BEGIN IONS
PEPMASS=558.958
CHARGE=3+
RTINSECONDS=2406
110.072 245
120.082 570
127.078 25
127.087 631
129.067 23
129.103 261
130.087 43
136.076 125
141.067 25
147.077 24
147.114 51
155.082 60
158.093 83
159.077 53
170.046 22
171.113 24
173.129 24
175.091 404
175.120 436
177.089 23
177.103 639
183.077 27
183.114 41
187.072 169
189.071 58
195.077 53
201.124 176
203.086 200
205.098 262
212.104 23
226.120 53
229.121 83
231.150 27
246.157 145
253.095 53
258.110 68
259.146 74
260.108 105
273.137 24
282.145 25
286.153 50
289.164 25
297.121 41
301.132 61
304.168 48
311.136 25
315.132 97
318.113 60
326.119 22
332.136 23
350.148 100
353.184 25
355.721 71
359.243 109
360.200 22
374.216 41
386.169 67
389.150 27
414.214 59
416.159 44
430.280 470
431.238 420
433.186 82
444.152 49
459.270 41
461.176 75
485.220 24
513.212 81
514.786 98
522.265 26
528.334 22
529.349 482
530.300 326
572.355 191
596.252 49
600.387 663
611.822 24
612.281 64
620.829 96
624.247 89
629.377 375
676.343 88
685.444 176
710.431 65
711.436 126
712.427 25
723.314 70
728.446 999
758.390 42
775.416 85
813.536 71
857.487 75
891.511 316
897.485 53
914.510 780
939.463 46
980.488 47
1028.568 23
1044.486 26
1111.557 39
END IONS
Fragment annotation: 158.09 y1-NH3; 175.12 y1; 246.16 y2; 297.12 int. GEQ-H2O; 315.13 int. GEQ; 359.24 y3; 386.17 int. GEQA; 430.28 y4; 529.35 y5; 600.39 y6; 728.45 y7; 857.49 y8; 897.49 y9-NH3; 914.51 y9
Top candidate: ETRRAM(+15.99)GEQAVALAR
Posterior probability: 90%
Calculated monoisotopic mass: 1673.8631 Da
Explained intensity: 34%
Cleavages seen: 9 of 14
From protein: Propionyl-CoA carboxylase alpha chain, mitochondrial (PCCA, P05165)
Location: 311-325
Protein's organism: Homo sapiens

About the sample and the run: Sample organism: Homo sapiens. Fragmentation = HCD.